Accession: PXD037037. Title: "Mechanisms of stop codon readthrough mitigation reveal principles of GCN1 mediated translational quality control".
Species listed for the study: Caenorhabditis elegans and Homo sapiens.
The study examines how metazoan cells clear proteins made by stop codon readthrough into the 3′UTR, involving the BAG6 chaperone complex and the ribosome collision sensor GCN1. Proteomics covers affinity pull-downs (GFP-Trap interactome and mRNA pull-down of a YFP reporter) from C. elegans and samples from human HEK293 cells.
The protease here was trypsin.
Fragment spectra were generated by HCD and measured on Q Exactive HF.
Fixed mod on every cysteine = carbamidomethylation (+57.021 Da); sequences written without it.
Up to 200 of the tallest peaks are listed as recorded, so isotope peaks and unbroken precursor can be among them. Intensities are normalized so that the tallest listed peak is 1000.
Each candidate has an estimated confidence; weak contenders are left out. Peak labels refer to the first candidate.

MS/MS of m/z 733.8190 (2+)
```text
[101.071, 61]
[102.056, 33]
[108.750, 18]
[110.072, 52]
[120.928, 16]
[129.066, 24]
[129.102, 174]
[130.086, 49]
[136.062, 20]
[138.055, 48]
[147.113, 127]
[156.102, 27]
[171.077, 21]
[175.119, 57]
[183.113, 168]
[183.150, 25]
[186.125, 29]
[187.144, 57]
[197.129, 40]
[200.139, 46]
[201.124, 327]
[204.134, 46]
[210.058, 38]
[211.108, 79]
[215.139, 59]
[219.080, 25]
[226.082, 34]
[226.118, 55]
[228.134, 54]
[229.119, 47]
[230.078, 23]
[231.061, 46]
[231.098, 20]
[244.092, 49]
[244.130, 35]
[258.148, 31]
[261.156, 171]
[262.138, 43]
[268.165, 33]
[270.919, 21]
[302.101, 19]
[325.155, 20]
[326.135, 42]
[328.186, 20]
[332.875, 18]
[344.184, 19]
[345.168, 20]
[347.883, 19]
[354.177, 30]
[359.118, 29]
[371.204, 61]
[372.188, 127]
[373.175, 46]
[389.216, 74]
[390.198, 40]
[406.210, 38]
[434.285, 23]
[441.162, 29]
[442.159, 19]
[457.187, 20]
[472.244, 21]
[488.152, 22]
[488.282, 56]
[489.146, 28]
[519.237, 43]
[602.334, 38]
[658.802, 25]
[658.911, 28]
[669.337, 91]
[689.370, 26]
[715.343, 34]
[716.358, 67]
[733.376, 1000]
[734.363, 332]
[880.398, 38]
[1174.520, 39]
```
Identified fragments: y1 +K at 147.113, y2 +N at 261.156, y3 +Q at 389.216, y4 +V at 488.282, y7 +M(ox)MN at 880.398, b2 +EV at 229.119, y1-H2O at 129.102, y1-NH3 at 130.086, y2-NH3 at 244.130, y3-H2O at 371.204, y3-NH3 at 372.188, y10-CH4SO at 1174.520, b2-H2O at 211.108, b3-H2O at 326.135, b4-H2O at 441.162, a1 at 102.056, a2 at 201.124, internal DDQ at 359.118, Imm-Q at 101.071
Top hit: EVDDQM(ox)MNVQNK (0.70) or EVDDQMM(ox)NVQNK (0.30)
The site of the modification is ambiguous.
Protein's organism: Caenorhabditis elegans
Observed mass: 1465.623 Da